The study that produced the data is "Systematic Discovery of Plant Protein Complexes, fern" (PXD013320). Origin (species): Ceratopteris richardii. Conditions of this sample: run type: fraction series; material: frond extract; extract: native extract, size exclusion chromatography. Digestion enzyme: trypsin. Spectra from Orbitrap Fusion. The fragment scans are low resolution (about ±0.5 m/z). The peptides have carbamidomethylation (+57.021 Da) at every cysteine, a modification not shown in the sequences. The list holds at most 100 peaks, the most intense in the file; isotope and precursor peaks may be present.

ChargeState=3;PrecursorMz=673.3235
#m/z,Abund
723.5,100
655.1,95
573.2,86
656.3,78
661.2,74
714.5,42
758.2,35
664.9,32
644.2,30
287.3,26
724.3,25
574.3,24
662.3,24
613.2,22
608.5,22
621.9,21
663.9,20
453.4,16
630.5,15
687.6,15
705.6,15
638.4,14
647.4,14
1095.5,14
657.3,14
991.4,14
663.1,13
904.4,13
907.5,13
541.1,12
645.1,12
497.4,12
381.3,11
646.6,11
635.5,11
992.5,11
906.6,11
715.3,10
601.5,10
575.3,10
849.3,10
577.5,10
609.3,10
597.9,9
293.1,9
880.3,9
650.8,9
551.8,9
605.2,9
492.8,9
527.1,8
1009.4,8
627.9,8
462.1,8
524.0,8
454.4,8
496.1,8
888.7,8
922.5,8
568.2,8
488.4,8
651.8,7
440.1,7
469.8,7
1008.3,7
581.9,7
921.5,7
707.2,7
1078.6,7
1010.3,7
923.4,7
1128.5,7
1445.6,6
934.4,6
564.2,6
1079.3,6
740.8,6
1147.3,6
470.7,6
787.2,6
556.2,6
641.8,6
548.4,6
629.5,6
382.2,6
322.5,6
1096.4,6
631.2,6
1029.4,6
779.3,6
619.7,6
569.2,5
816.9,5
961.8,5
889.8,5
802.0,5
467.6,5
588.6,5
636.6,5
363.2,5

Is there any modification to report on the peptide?
No.

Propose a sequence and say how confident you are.
1) LENTHTNISSYNAPATER - 0.99

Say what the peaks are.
{"287.3": "y5²⁺", "440.1": "b4-H2O", "462.1": "b8²⁺", "548.4": "y10²⁺", "556.2": "y5-NH3", "573.2": "y5", "574.3": "y5+i", "605.2": "y11²⁺", "621.9": "b11-H2O²⁺", "644.2": "y6", "645.1": "y6+i", "714.5": "b13-H2O²⁺", "723.5": "b13²⁺", "758.2": "y7", "921.5": "y8", "922.5": "b17²⁺", "1008.3": "y9", "1095.5": "y10", "1096.4": "y10+i", "1445.6": "b13"}

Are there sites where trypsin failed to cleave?
Missed sites: 0.

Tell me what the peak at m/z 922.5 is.
At m/z 922.5: b17²⁺, corresponding to the first 17 residues (LENTHTNISSYNAPATE), charge 2+.

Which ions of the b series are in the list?
b8, b13 and b17.